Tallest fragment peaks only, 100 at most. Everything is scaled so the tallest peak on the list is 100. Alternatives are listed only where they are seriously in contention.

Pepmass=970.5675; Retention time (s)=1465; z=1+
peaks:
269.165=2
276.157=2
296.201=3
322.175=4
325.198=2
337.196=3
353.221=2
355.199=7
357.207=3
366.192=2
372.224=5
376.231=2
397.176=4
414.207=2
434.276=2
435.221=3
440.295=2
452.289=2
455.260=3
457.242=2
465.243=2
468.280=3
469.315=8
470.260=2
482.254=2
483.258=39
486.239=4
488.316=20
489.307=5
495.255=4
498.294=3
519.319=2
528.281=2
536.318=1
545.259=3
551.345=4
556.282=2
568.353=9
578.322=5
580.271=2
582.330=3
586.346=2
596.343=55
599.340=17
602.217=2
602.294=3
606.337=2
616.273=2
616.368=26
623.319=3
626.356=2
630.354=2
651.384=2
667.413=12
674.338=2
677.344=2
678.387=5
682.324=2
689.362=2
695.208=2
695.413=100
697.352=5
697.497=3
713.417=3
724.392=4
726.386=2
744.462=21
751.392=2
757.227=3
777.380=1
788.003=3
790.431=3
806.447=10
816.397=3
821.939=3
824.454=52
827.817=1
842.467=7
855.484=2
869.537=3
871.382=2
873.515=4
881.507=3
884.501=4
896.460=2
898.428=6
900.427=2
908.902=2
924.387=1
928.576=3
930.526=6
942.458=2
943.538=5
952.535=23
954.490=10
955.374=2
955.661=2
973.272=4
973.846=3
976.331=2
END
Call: PEKQLVEK
Assignment confidence: 99%
Other contenders: nothing close
Formula: C43H75N11O14; Mass error: +11.1 ppm; From protein: Zinc finger protein 292 (ZNF292, O60281); Residues: 2040-2047; Species: Homo sapiens
Fragment annotation:
y2	276.157
b3	355.199
a4	455.260
b4-H2O	465.243
internal KQLV	469.315
internal QLVE	470.260
b4	483.258
y4	488.316
a5	568.353
b5	596.343
y5-NH3	599.340
y5	616.368
a6	667.413
b6-NH3	678.387
b6	695.413
y6	744.462
b7-H2O	806.447
b7	824.454
y7	873.515

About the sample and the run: The specimen is from Homo sapiens. The sample: material: pancreatic islets; clinical group: non-diabetic donor; treatment: none (untreated); extract: HLA class I-bound peptides (W6/32 immunoprecipitation). The workflow contained no protease digestion step. Acquisition was done on timsTOF SCP.